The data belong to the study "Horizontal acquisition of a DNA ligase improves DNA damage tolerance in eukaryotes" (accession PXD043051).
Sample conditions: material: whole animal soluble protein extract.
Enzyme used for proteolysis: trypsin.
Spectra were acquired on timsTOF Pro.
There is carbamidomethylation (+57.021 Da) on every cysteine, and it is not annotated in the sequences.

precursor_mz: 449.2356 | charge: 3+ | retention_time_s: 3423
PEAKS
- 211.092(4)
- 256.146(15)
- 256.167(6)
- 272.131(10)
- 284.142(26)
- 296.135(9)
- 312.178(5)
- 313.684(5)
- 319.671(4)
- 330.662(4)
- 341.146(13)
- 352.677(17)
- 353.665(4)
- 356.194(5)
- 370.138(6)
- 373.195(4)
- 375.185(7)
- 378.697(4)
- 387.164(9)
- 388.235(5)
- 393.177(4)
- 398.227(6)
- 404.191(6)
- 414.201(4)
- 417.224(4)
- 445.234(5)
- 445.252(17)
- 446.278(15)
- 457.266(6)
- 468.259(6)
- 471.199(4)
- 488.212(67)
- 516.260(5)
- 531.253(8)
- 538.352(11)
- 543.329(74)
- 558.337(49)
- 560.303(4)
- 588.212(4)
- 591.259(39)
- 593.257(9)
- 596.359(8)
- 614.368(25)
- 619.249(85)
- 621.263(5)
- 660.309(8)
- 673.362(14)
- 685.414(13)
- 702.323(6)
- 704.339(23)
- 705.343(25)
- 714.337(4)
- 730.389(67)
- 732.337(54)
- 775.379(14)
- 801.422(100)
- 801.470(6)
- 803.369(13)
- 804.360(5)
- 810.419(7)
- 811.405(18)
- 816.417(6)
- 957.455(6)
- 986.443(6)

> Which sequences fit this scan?
TDRDMLAPWLK, probability 0.99

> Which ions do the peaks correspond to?
387.16 (int. DRD), 446.28 (y3), 468.26 (int. LAPW), 488.21 (b4), 516.26 (int. RDML), 543.33 (y4), 591.26 (a5), 614.37 (y5), 619.25 (b5), 704.34 (a6), 732.34 (b6), 775.38 (a7), 803.37 (b7)

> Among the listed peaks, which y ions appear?
y3, y4 and y5.

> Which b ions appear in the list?
b4, b5, b6 and b7.